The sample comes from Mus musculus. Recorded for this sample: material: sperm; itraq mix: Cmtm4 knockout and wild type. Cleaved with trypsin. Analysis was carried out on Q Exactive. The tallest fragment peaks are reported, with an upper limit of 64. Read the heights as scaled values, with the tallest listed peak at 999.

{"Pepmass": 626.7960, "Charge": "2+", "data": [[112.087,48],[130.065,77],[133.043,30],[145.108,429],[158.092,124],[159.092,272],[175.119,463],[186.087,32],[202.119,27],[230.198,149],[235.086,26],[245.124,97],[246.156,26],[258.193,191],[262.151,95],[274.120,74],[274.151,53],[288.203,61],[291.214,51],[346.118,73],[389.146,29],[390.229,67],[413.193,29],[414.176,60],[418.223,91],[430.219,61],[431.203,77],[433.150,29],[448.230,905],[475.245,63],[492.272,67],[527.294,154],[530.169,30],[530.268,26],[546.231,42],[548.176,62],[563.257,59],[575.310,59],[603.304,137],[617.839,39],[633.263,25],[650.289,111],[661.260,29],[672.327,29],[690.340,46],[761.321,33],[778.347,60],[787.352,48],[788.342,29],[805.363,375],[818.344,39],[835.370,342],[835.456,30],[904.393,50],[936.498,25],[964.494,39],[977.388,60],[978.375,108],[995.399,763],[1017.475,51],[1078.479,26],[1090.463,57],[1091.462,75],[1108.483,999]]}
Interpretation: (itraq4)-LC(cam)GQSDWSR
Estimated confidence: secure, 99%
Modified residues: an iTRAQ 4-plex tag on the N-terminus and carbamidomethylation on C2
Chemical formula: C49[13C]3H81N16[15N]O17S
Theoretical neutral mass: 1251.5788 Da
Precursor mass error: -1.1 ppm
Share of listed intensity explained: 73%
Backbone bonds with an ion: 8 of 8
Observed mass: 1251.577 Da
Stretches of unproven order: none
Fragment annotation: {"imm. R-17": 112.087, "imm. C(cam)": 133.043, "whole tag": 145.108, "y1-17": 158.092, "imm. W": 159.092, "y1": 175.119, "internal GQ": 186.087, "a1": 230.198, "y2-17": 245.124, "b1": 258.193, "y2": 262.151, "internal WS": 274.120, "internal C(cam)GQ": 346.118, "internal SDW": 389.146, "a2": 390.229, "b2": 418.223, "y3-18": 430.219, "y3-17": 431.203, "internal C(cam)GQS": 433.150, "y3": 448.230, "b3": 475.245, "y4-17": 546.231, "y4": 563.257, "a4": 575.310, "b4": 603.304, "y5-17": 633.263, "y5": 650.289, "b5-18": 672.327, "b5": 690.340, "y6-17": 761.321, "y6": 778.347, "b6-18": 787.352, "b6-17": 788.342, "b6": 805.363, "y7-17": 818.344, "y7": 835.370, "y8-18": 977.388, "y8-17": 978.375, "y8": 995.399, "b8": 1078.479}